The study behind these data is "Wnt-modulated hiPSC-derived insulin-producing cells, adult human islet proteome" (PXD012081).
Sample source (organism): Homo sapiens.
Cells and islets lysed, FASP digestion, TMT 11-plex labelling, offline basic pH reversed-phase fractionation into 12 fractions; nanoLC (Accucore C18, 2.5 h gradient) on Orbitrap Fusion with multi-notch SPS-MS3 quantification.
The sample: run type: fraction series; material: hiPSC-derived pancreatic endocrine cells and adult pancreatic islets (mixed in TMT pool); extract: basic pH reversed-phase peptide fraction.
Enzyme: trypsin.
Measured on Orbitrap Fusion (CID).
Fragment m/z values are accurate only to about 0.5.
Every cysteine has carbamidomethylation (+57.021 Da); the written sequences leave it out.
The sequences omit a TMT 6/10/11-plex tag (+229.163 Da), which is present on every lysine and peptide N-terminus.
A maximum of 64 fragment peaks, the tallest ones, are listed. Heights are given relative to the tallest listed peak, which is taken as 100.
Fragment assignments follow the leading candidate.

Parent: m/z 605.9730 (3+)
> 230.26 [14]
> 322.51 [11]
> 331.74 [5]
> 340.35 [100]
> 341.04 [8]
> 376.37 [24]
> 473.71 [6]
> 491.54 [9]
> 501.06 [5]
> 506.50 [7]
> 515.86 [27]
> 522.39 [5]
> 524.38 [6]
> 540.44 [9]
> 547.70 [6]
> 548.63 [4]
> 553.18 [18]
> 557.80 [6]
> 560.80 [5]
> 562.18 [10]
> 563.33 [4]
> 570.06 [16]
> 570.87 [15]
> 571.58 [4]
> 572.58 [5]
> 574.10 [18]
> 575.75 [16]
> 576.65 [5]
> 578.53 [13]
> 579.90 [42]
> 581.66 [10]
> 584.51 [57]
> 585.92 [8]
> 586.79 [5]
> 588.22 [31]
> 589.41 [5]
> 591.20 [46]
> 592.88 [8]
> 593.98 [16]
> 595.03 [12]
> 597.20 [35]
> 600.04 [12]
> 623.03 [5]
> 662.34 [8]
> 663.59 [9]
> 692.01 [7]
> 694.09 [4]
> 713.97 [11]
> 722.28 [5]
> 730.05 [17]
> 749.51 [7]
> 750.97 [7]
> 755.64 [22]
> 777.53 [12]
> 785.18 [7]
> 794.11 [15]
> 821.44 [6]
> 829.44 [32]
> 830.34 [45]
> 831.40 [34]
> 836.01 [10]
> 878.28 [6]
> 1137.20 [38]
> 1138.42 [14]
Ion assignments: 340.35 = y3++, 794.11 = y4, 547.70 = y6++, 663.59 = y8++, 713.97 = y9++, 562.18 = b3, 722.28 = b4, 836.01 = b5, 1137.20 = b7, 694.09 = a4, 600.04 = parent-H2O+++, 563.33 = b3 iso1
Call: CTACNWDFRK
Assignment confidence: very strong
Next best: -
Mods: only the fixed ones
Error: +0.5 ppm
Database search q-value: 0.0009
Protein match: Zinc finger protein 423 (ZNF423, Q2M1K9)
Residues: 752-761
Organism: Homo sapiens
Precursor neutral mass: 1814.897 Da
Order not shown by the fragments: F8-K10